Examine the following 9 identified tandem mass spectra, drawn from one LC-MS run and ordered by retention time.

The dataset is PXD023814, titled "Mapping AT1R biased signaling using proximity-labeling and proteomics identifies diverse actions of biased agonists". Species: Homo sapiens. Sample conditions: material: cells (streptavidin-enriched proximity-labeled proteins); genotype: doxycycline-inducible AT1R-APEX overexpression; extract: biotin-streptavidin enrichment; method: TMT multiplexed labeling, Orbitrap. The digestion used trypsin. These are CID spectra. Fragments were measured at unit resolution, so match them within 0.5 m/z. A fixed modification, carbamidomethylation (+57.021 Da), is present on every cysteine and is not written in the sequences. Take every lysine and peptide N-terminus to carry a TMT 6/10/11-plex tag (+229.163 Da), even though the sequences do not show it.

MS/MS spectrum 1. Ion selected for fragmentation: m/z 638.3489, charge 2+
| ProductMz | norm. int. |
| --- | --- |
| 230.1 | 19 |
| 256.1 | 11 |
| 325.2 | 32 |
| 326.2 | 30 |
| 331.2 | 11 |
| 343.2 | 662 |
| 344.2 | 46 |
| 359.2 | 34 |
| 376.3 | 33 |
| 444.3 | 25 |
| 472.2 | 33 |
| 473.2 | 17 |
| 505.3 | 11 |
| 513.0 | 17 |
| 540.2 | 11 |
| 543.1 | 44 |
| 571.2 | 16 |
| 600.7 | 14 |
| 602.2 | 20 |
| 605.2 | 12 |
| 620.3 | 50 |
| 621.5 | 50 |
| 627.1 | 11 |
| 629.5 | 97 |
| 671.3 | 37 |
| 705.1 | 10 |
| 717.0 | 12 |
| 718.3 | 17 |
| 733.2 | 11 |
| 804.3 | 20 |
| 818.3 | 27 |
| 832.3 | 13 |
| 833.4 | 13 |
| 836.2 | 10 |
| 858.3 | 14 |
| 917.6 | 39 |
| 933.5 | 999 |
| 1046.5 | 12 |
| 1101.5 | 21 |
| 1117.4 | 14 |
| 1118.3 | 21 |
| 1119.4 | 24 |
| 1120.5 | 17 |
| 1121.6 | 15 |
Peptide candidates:
1. ELAQFDPAR	99%
Identified fragments:
- y3+, 343.2
- y7+, 804.3
- y8+, 917.6
- b1+, 359.2
- b2+, 472.2
- b3+, 543.1
- b4+, 671.3
- b5+, 818.3
- b6+, 933.5
- b8+, 1101.5
- y3-H2O+, 325.2
- a2+, 444.3
- precursor-H2O++, 629.5

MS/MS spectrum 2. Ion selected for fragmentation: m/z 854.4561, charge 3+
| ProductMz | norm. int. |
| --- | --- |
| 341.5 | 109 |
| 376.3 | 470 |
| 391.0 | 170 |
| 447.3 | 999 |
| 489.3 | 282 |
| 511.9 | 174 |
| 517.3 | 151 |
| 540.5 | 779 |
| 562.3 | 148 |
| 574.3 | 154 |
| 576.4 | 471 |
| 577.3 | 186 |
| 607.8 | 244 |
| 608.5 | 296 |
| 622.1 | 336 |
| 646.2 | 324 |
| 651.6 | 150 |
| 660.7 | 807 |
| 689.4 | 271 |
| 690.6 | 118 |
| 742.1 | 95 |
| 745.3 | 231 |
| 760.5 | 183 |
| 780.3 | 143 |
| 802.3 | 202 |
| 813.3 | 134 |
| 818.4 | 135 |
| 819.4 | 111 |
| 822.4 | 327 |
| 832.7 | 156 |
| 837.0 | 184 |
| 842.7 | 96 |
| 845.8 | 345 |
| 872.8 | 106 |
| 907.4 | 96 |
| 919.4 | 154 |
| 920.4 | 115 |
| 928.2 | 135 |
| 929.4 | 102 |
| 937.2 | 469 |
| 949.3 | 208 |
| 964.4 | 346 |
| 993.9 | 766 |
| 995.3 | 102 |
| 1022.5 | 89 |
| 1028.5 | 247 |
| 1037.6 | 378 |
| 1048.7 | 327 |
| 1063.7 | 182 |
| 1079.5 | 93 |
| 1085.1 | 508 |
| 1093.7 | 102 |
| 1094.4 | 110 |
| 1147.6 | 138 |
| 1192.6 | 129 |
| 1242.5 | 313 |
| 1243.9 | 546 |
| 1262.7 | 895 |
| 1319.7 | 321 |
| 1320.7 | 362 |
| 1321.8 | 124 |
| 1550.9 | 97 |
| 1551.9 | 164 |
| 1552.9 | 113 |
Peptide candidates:
1. GHQEVLEGYPSSETELSLK	99%
Identified fragments:
- y1+, 376.3
- y2+, 489.3
- y3+, 576.4
- y4+, 689.4
- y5+, 818.4
- y6+, 919.4
- y7+, 1048.7
- y10+, 1319.7
- y10++, 660.7
- y11++, 742.1
- b5+, 780.3
- b5++, 391.0
- b6++, 447.3
- b7+, 1022.5
- b7++, 511.9
- b8+, 1079.5
- b8++, 540.5
- b9+, 1242.5
- b9++, 622.1
- b13++, 822.4
- b14++, 872.8
- b15++, 937.2
- b16++, 993.9
- b18++, 1093.7
- y3+ iso1, 577.3
- y4+ iso1, 690.6
- y6+ iso1, 920.4

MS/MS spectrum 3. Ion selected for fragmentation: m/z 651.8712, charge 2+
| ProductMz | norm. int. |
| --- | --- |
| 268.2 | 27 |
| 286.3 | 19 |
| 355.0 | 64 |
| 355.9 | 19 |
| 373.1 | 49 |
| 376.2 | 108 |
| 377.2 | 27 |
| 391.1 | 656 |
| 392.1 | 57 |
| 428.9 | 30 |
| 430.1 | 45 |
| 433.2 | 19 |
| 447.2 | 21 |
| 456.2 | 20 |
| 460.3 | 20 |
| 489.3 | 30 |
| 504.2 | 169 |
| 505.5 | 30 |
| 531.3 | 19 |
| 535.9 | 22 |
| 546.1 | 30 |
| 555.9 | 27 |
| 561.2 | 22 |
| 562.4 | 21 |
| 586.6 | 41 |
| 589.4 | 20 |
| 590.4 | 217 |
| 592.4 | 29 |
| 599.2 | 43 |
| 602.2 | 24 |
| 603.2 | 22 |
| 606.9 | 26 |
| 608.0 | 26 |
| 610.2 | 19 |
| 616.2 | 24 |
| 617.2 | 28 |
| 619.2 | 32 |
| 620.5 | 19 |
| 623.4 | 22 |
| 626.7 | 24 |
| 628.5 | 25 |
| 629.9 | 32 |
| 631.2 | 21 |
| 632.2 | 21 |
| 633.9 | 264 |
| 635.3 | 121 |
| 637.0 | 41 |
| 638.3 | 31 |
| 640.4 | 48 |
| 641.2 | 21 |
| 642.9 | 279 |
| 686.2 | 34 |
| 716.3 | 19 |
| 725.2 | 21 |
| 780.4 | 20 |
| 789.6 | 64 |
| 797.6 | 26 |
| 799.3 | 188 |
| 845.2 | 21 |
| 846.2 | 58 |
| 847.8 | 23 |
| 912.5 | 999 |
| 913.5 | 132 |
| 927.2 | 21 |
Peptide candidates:
1. DVELLLPTSS	90%
Identified fragments:
- y4+, 391.1
- y5+, 504.2
- y6+, 617.2
- b5+, 799.3
- b6+, 912.5
- y4-H2O+, 373.1
- y6-H2O+, 599.2
- precursor-H2O++, 642.9
- y4+ iso1, 392.1
- b6+ iso1, 913.5

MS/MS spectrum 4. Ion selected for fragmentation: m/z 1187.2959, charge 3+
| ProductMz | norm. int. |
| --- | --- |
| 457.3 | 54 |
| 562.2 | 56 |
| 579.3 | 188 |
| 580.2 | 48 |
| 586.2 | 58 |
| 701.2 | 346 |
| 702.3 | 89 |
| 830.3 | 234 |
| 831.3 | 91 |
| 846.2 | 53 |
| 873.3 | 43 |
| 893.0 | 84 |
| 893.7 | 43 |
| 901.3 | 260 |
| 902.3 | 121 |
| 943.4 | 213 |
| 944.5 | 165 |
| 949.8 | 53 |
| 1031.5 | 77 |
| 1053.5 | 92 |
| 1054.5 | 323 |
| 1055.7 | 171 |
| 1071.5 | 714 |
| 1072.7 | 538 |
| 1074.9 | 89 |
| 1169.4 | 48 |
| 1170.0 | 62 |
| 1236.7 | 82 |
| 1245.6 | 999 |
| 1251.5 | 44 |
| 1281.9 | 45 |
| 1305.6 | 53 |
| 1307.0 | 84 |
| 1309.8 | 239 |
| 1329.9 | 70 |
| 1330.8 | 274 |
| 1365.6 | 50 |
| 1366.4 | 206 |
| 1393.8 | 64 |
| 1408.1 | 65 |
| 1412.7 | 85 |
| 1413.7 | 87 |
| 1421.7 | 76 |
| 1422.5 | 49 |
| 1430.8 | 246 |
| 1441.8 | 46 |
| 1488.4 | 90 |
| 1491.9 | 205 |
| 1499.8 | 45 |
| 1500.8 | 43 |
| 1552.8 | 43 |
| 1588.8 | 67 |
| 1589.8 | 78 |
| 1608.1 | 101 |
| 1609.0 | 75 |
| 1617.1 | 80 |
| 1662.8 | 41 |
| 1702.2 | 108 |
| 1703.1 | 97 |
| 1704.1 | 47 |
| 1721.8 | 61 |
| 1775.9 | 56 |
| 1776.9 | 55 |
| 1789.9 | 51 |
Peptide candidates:
1. VQEDEAPPRPPLPELYSPEDQPPAVPPLPR	99%
Identified fragments:
- y5+, 579.3
- y9+, 943.4
- y10+, 1071.5
- y13+, 1412.7
- y14+, 1499.8
- y15+, 1662.8
- y16+, 1775.9
- y24++, 1329.9
- y25++, 1365.6
- b2+, 457.3
- b3+, 586.2
- b4+, 701.2
- b5+, 830.3
- b6+, 901.3
- b9+, 1251.5
- b14++, 893.0
- b17++, 1074.9
- b20++, 1245.6
- b24++, 1441.8
- y5-NH3+, 562.2
- y10-H2O+, 1053.5
- y10-NH3+, 1054.5
- a6+, 873.3
- y5+ iso1, 580.2
- b4+ iso1, 702.3
- b5+ iso1, 831.3
- b6+ iso1, 902.3
- y10-NH3+ iso1, 1055.7
- y10+ iso1, 1072.7
- y13+ iso1, 1413.7
- y14+ iso1, 1500.8
- y16+ iso1, 1776.9

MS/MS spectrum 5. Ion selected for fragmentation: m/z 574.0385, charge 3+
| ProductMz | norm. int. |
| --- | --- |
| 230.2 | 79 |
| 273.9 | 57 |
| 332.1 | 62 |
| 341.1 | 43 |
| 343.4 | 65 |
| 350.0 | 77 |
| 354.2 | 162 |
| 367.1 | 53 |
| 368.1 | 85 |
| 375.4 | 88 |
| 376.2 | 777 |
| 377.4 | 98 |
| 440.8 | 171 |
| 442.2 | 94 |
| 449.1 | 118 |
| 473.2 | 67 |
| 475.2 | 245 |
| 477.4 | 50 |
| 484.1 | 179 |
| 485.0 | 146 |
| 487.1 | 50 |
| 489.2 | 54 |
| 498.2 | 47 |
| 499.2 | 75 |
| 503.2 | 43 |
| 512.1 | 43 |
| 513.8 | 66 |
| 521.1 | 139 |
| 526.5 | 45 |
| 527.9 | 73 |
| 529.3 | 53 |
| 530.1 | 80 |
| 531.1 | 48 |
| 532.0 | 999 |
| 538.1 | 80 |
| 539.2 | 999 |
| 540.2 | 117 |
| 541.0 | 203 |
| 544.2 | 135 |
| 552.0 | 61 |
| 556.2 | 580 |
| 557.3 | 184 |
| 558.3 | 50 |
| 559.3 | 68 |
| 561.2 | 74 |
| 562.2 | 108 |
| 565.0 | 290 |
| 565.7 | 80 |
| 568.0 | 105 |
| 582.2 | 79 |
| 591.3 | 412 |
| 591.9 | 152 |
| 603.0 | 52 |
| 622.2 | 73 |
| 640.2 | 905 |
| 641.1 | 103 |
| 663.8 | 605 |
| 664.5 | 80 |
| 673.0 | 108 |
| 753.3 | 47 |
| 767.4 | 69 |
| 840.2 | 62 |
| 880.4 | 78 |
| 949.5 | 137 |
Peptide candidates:
1. IPTIILSITYK	99%
Identified fragments:
- y1+, 376.2
- y2+, 539.2
- y3+, 640.2
- y4+, 753.3
- y6++, 477.4
- b5+, 767.4
- b6+, 880.4
- b6++, 440.8
- b7++, 484.1
- b9++, 591.3
- b10++, 673.0
- y3-H2O+, 622.2
- b5-H2O++, 375.4
- b7-H2O+, 949.5
- b7-H2O++, 475.2
- b8-H2O++, 532.0
- b10-H2O++, 663.8
- b8++ or b3+, 541.0
- precursor-H2O+++, 568.0
- y1+ iso1, 377.4
- y2+ iso1, 540.2
- y3+ iso1, 641.1

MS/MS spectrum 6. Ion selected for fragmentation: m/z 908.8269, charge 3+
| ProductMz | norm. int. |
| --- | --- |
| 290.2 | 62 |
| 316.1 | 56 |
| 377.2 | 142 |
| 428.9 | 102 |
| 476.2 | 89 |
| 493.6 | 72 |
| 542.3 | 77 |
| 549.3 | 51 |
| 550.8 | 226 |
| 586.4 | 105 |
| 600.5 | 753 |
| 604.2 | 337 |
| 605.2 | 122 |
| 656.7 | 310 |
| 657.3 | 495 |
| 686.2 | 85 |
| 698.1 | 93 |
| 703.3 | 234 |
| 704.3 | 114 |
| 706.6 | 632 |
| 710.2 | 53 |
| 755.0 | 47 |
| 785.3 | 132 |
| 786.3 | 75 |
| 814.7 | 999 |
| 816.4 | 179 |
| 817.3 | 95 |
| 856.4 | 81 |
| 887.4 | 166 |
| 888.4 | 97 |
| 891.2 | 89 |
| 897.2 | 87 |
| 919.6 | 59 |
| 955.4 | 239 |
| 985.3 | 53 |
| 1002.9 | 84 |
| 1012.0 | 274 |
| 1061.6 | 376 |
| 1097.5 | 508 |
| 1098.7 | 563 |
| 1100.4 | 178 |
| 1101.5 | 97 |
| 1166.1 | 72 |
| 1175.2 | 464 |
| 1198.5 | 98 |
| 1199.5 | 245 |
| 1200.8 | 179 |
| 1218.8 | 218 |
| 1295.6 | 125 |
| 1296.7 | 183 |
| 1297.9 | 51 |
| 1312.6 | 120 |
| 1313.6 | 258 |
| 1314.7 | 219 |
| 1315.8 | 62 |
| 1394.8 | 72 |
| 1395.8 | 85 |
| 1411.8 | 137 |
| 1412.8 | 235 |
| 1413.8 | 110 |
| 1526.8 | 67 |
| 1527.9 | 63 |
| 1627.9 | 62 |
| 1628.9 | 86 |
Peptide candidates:
1. DGVANVAEDVLVDTPIALVQVSDR	99%
Identified fragments:
- y2+, 290.2
- y3+, 377.2
- y4+, 476.2
- y5+, 604.2
- y6+, 703.3
- y7+, 816.4
- y8+, 887.4
- y10+, 1097.5
- y10++, 549.3
- y11+, 1198.5
- y12+, 1313.6
- y12++, 657.3
- y13+, 1412.8
- b6+, 785.3
- b7+, 856.4
- b8+, 985.3
- b9+, 1100.4
- b9++, 550.8
- b10+, 1199.5
- b11+, 1312.6
- b12+, 1411.8
- b13+, 1526.8
- b14+, 1627.9
- b14++, 814.7
- b16++, 919.6
- b17++, 955.4
- b5+ or y6-NH3+, 686.2
- b12++ or y13++, 706.6
- b11-NH3+ or y12-H2O+, 1295.6
- y5+ iso1, 605.2
- y6+ iso1, 704.3
- b6+ iso1, 786.3
- y7+ iso1, 817.3
- y8+ iso1, 888.4
- b9+ iso1, 1101.5
- y12+ iso1, 1314.7
- y13+ iso1, 1413.8
- b13+ iso1, 1527.9

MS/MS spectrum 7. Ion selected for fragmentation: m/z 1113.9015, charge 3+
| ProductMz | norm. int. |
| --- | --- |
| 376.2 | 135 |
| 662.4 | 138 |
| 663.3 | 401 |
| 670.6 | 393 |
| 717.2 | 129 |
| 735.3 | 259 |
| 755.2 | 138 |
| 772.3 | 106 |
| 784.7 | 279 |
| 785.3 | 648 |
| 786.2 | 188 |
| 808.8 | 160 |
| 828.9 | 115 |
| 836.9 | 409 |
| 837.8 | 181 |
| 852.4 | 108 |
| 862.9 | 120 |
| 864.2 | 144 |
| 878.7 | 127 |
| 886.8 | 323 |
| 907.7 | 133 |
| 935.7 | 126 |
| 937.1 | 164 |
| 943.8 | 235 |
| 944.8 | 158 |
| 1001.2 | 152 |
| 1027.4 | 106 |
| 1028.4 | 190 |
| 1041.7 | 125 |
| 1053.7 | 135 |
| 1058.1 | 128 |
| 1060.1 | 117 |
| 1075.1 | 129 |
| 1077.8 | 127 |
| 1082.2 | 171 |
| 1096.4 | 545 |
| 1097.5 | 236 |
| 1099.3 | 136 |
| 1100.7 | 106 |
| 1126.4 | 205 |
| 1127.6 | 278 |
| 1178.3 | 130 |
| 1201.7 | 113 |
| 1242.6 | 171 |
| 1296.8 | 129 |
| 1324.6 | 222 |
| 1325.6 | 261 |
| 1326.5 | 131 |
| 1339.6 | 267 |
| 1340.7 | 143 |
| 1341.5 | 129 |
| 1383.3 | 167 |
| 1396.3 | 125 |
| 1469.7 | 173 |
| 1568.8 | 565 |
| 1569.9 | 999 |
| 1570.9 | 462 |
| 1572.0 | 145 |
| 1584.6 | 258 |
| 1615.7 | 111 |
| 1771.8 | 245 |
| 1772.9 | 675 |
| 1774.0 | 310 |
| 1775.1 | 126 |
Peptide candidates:
1. QSAFSNYVNVEFGVPFPNPANDLSDLLR	90%
Identified fragments:
- y12+, 1324.6
- y14+, 1568.8
- y14++, 785.3
- y16++, 862.9
- y18++, 1001.2
- b4+, 663.3
- b7+, 1027.4
- b8+, 1126.4
- b10+, 1339.6
- b12+, 1615.7
- b13++, 836.9
- b14+, 1771.8
- b14++, 886.8
- b10+ iso1, 1340.7

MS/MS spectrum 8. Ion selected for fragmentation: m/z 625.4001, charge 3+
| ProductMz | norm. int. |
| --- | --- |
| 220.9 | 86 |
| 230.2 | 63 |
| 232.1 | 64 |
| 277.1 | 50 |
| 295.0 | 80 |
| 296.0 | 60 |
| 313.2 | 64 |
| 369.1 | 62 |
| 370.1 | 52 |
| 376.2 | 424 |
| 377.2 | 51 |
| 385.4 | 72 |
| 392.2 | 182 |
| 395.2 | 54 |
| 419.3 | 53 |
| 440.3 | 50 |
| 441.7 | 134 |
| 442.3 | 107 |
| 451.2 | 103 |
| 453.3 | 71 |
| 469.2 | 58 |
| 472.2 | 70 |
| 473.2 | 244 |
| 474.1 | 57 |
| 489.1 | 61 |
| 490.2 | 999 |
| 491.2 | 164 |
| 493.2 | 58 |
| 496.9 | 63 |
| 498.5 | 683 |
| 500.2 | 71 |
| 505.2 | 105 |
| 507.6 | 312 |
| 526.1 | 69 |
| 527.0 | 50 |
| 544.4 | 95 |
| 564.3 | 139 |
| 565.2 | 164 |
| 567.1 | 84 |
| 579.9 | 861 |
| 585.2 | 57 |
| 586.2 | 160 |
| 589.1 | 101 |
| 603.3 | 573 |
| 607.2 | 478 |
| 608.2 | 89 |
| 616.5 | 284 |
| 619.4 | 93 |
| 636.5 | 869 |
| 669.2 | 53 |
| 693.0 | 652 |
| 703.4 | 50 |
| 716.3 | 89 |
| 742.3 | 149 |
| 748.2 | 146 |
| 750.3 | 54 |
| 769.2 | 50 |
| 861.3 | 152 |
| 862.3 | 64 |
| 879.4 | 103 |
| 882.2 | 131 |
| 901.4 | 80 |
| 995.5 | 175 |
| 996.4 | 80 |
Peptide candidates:
1. VNVNLLIYLLNK	99%
Identified fragments:
- y1+, 376.2
- y2+, 490.2
- y3+, 603.3
- y4+, 716.3
- y5+, 879.4
- y5++, 440.3
- y6++, 496.9
- b6+, 882.2
- b6++, 441.7
- b7+, 995.5
- b7++, 498.5
- b8++, 579.9
- b9++, 636.5
- b10++, 693.0
- y2-H2O+, 472.2
- y2-NH3+, 473.2
- y3-H2O+, 585.2
- y3-NH3+, 586.2
- precursor-H2O+++, 619.4
- y1+ iso1, 377.2
- y2-NH3+ iso1, 474.1
- y2+ iso1, 491.2
- b7+ iso1, 996.4

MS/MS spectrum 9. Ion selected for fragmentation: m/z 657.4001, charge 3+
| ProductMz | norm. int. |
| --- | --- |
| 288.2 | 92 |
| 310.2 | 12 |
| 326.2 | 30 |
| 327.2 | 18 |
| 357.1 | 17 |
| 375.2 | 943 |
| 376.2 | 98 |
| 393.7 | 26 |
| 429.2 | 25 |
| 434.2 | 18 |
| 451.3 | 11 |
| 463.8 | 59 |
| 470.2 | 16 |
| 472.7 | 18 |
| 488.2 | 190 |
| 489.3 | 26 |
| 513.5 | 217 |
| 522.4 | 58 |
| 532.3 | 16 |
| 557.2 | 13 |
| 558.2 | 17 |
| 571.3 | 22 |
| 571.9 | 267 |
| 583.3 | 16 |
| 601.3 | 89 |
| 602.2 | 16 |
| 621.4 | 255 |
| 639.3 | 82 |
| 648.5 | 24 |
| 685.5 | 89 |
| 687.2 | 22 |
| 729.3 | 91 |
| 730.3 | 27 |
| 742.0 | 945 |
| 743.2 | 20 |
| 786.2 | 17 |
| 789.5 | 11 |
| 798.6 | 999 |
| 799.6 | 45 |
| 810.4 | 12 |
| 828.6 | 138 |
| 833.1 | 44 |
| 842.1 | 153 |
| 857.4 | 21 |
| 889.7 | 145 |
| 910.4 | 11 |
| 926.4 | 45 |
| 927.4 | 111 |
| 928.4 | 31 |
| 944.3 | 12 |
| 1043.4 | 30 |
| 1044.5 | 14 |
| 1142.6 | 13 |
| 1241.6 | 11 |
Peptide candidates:
1. LNTEVASVVVQLLSIR	99%
Identified fragments:
- y2+, 288.2
- y3+, 375.2
- y4+, 488.2
- y5+, 601.3
- y6+, 729.3
- y7+, 828.6
- b4+, 687.2
- b5++, 393.7
- b6+, 857.4
- b8+, 1043.4
- b8++, 522.4
- b9+, 1142.6
- b9++, 571.9
- b10+, 1241.6
- b10++, 621.4
- b11++, 685.5
- b12++, 742.0
- b13++, 798.6
- b14++, 842.1
- b7-H2O+, 926.4
- b14-H2O++, 833.1
- b15-H2O++, 889.7
- b8-H2O++ or y9++, 513.5
- y8+ or b7-NH3+, 927.4
- y3+ iso1, 376.2
- y4+ iso1, 489.3
- y5+ iso1, 602.2
- y6+ iso1, 730.3
- b8+ iso1, 1044.5